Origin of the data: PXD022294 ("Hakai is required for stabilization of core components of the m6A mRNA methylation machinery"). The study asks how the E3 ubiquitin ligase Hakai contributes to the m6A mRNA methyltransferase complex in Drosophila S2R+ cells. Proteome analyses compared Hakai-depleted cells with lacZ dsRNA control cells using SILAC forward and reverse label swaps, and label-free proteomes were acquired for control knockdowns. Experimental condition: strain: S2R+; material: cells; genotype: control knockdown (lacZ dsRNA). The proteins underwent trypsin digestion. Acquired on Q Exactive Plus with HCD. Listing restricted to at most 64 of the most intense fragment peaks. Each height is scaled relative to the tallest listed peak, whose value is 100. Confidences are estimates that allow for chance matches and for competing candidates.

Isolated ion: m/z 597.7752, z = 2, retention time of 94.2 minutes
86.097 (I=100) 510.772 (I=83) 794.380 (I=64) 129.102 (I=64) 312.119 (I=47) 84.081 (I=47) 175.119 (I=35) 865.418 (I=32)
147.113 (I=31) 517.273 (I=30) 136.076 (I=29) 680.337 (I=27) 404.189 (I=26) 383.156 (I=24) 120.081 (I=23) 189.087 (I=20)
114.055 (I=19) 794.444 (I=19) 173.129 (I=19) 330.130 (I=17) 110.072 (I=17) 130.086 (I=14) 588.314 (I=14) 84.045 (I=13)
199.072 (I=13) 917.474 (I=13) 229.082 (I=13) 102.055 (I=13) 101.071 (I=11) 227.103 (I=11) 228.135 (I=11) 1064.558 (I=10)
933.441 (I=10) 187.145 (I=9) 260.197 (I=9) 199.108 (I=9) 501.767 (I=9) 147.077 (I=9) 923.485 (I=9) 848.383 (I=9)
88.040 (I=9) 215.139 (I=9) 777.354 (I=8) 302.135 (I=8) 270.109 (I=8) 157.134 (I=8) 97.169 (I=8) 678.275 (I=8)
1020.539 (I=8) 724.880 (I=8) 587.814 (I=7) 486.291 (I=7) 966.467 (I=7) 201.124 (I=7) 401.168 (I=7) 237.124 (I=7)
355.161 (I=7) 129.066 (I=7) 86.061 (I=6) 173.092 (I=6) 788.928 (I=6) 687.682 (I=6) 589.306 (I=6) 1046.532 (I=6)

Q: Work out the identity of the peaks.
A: imm(L/I) at 86.097, y(6) at 794.380, b(3)-H2O at 312.119, y(1) at 175.119, y(7) at 865.418, y(4) at 517.273, imm(Y) at 136.076, y(5) at 680.337, y(3) at 404.189, b(4)-H2O at 383.156, b(1) at 114.055, b(3) at 330.130, b(2) at 229.082, internal IN at 228.135, y(7)-NH3 at 848.383, imm(D) at 88.040, y(6)-NH3 at 777.354, a(3) at 302.135, b(6) at 678.275, y(8) at 966.467, b(4) at 401.168, a(1) at 86.061, internal TA at 173.092

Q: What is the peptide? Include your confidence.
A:
1. (+42.01)-ADTANYINDR, 99%

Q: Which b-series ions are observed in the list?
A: b1, b2, b3, b4 and b6.

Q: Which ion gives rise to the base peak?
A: The signal at m/z 86.097 is annotated imm(L/I): the immonium ion of leucine or isoleucine.

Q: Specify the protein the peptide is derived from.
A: Bax inhibitor 1 (BI-1, Q9VSH3), residues 2 to 11.